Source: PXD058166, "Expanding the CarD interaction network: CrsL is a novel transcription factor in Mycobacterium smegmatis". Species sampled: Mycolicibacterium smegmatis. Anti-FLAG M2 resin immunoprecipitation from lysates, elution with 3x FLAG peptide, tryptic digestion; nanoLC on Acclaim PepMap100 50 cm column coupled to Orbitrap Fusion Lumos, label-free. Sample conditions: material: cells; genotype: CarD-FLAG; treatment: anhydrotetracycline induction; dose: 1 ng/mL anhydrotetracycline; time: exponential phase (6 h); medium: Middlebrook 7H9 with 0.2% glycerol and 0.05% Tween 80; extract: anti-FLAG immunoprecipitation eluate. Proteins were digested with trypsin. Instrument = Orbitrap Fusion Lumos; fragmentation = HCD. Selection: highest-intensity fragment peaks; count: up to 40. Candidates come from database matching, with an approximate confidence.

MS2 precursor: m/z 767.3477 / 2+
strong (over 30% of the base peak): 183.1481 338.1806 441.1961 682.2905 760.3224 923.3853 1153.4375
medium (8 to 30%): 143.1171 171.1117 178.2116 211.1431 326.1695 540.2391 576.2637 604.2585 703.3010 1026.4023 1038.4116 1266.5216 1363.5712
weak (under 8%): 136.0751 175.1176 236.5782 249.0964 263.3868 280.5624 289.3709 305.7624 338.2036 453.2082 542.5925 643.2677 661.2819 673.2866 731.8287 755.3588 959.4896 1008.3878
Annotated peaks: y1+ at 175.1176, y2+ at 338.1806, y3+ at 453.2082, y4+ at 540.2391, y5+ at 703.3010, y6+ at 760.3224, y7+ at 923.3853, y8+ at 1038.4116, y9+ at 1153.4375, y10+ at 1266.5216, y11+ at 1363.5712, y11++ at 682.2905, y12++ at 731.8287, b2+ at 171.1117, y11-H2O++ at 673.2866, a2+ at 143.1171, int PL-CO at 183.1481, int PL at 211.1431, int PLD at 326.1695, int PLDD at 441.1961, int PLDDY at 604.2585, int PLDDYG at 661.2819, Y immonium at 136.0751
Peptide candidates:
* AVPLDDYGYSDYR (99%)
Formula: C69H96N16O24
Monoisotopic mass: 1532.6783 Da
Mass error: +1.6 ppm
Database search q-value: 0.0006
Species: Mycolicibacterium smegmatis
Observed mass: 1532.681 Da
Termini: one end was not made by the enzyme
Stretches of unproven order: none